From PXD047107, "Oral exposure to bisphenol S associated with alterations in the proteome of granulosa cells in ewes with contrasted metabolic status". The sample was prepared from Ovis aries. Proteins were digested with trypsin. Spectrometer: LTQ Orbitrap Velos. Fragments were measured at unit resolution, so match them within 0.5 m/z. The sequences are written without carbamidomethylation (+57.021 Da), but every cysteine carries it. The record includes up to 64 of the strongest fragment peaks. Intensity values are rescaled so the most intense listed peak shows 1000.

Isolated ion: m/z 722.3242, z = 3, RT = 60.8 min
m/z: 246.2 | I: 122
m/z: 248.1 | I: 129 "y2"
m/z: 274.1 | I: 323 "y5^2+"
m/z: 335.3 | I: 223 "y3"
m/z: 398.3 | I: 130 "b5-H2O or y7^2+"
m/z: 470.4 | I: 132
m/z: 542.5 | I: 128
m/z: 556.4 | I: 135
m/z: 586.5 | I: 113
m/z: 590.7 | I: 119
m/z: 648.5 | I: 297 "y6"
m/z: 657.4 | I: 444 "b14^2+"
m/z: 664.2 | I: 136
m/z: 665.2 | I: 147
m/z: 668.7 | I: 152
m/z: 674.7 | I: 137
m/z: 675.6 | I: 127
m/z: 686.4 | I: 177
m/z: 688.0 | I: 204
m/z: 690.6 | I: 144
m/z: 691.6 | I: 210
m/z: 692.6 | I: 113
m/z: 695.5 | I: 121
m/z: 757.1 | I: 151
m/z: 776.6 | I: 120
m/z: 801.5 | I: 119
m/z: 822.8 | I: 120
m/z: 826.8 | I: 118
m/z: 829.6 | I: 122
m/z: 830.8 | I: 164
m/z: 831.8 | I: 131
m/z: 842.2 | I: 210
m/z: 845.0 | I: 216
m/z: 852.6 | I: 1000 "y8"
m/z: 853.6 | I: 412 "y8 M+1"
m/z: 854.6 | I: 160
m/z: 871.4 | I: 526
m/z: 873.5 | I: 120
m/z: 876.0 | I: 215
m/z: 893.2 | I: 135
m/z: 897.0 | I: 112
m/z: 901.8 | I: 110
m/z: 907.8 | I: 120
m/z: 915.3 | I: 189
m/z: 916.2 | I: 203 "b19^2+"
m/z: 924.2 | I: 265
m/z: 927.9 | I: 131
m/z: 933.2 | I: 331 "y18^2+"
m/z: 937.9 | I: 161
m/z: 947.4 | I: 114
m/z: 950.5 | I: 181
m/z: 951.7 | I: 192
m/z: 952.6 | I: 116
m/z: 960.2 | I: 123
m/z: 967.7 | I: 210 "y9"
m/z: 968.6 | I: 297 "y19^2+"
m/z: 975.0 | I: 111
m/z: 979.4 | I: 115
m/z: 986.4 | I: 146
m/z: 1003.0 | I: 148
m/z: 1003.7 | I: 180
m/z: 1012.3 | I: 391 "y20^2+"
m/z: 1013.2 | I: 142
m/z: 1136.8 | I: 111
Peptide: AASADSTTEGTPADGFTVLSTK, carrying a calcium ion in place of two protons (+37.947 Da) at an undetermined site, probability 90%
Observed mass: 2163.951 Da